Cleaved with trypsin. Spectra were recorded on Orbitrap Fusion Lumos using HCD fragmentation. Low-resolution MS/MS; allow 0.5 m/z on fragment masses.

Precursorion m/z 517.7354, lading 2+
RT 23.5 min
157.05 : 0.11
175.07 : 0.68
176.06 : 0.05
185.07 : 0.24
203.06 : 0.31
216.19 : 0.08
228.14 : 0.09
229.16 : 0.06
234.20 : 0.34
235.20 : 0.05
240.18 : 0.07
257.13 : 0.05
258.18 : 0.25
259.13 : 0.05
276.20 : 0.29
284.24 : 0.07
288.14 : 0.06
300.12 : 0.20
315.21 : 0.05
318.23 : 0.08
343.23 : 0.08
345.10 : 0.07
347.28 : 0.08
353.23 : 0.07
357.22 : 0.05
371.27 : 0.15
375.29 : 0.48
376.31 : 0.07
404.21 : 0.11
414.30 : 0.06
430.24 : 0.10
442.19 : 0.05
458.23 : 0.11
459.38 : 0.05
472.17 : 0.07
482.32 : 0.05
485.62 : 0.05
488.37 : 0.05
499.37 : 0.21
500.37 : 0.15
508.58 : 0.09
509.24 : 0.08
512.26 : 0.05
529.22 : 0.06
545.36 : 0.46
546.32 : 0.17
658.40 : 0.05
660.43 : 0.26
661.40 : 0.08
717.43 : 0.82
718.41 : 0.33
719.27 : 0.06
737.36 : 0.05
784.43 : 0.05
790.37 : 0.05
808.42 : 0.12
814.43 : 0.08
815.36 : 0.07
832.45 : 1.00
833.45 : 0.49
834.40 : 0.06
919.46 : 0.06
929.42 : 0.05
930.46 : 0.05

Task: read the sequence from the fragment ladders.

Precursor m/z 517.7354 at 2+ works out to 1033.456 Da neutral mass.

Stepping through the y ions from the C-terminus, beginning from water plus a proton (19.018):
y2 276.20: +257.18 = tentatively A + W, or E + K/Q, or R + T, order unknown
y3 375.29: +99.09 = V
y4 488.37: +113.08 = L/I
y5 545.36: +56.99 = G
y6 660.43: +115.07 = D
y7 717.43: +57.00 = G
y8 832.45: +115.02 = D
y9 919.46: +87.01 = S
Gap from the last y ion to MH+: 115.00 = D

Start at 1.007 (a proton) and follow the b series from the N-terminus:
b2 203.06: +202.05 = tentatively A + M, or C + V, or D + S, or T + T, order unknown
b3 318.23: +115.17 = D

Partial sequence: DSDGDGLV<gap 257.18>. L = Leu or Ile.

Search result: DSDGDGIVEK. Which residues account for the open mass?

Gap 257.18 -> EK (257.138)
Peptide mass: 1033.456 Da (calculated).

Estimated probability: 0.99
Annotation: 175.07 a2+; 185.07 b2-H2O+; 203.06 b2+; 258.18 y2-H2O+; 276.20 y2+; 300.12 b3-H2O+; 318.23 b3+; 375.29 y3+; 376.31 y3+ isotope; 472.17 b5-H2O+; 488.37 y4+; 508.58 precursor-H2O++; 529.22 b6-H2O+; 545.36 y5+; 546.32 y5+ isotope; 660.43 y6+; 661.40 y6+ isotope; 717.43 y7+; 718.41 y7+ isotope; 814.43 y8-H2O+; 832.45 y8+; 833.45 y8+ isotope; 919.46 y9+